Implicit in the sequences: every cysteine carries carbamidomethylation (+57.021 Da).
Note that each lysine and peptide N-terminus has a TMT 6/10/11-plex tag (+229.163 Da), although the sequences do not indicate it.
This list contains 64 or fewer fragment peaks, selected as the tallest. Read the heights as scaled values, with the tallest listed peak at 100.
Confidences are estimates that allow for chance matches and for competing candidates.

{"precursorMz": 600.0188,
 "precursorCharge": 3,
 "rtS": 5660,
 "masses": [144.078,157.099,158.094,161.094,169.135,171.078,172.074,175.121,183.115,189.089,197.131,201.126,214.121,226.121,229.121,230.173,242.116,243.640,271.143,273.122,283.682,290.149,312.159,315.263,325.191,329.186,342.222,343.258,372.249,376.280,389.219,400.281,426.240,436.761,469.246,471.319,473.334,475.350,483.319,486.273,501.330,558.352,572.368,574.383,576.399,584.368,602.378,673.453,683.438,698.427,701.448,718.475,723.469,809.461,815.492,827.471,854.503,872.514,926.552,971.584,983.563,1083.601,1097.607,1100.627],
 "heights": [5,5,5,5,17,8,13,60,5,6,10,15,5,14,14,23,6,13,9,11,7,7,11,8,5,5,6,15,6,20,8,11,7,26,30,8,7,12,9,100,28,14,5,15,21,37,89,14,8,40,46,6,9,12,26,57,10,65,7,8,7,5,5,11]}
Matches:
1) IGTTVNGVEVLPVDR | 0.99
Modified residues: only the fixed ones
Calculated monoisotopic mass: 1797.0199 Da
Mass error: +8.1 ppm
Backbone bonds with an ion: 13 of 14
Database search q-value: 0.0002
Neutral mass: 1797.035 Da
Order not fixed by the main ion series: V10-L11
Ions assigned: 486.273 (y4) | 602.378 (b4) | 872.514 (b7) | 175.121 (y1) | 827.471 (y7) | 701.448 (b5) | 698.427 (y6) | 584.368 (b4-18) | 469.246 (y4-17) | 501.330 (b3) | 815.492 (b6) | 230.173 (tag ion) | 169.135 (internal PV-28) | 574.383 (a4) | 343.258 (b1) | 201.126 (internal TV) | 673.453 (a5) | 229.121 (internal VE) | 243.640 (y4^2) | 172.074 (internal NG) | 809.461 (y7-18) | 273.122 (y2-17) | 1100.627 (b9) | 400.281 (b2) | 312.159 (internal PVD) | 854.503 (b7-18) | 197.131 (internal PV) | 271.143 (internal VNG) | 483.319 (b3-18) | 683.438 (b5-18) | 315.263 (a1) | 389.219 (y3) | 971.584 (b8) | 290.149 (y2) | 983.563 (y9) | 473.334 (a3) | 214.121 (internal VN) | 144.078 (internal NG-28) | 1097.607 (y10) | 158.094 (y1-17) | 183.115 (internal TV-18) | 157.099 (internal GV) | 1083.601 (b9-17)

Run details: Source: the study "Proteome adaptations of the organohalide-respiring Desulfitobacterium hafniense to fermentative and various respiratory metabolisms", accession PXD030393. The sample is from Desulfitobacterium hafniense DCB-2. The proteins were cleaved with trypsin. The fragmentation method was HCD, and the measurements were made on Orbitrap Fusion Lumos.